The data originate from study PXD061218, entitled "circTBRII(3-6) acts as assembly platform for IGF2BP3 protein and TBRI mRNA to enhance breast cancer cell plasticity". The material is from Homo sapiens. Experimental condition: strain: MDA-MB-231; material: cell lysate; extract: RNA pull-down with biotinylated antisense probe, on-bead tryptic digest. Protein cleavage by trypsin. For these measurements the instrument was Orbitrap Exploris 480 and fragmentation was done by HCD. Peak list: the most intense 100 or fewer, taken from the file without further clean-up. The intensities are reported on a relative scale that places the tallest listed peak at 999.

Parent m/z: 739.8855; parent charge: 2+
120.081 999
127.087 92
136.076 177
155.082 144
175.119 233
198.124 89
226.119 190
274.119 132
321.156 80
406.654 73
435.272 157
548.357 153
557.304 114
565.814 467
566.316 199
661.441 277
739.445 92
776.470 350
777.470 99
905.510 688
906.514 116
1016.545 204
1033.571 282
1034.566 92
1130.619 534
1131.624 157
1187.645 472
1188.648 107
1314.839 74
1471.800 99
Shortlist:
  GSFGPQEDLLFLR [very strong]
Mods: none
Elemental formula: C68H103N17O20
Backbone bonds with an ion: 9 of 12
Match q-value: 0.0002
Organism: Homo sapiens
Peptide ends: one end was not made by the enzyme
Order not shown by the fragments: G1-F3, F11-L12
Fragment annotation:
120.08 immonium F
127.09 int GP-CO
155.08 int GP
175.12 y1
198.12 int PQ-CO
226.12 int PQ
274.12 b3-H2O
435.27 y3
548.36 y4
557.30 y9-NH3 2+
565.81 y9 2+
566.32 y9 2+ M+1
661.44 y5
776.47 y6
777.47 y6 M+1
905.51 y7
906.51 y7 M+1
1016.55 y8-NH3
1033.57 y8
1034.57 y8 M+1
1130.62 y9
1131.62 y9 M+1
1187.65 y10
1188.65 y10 M+1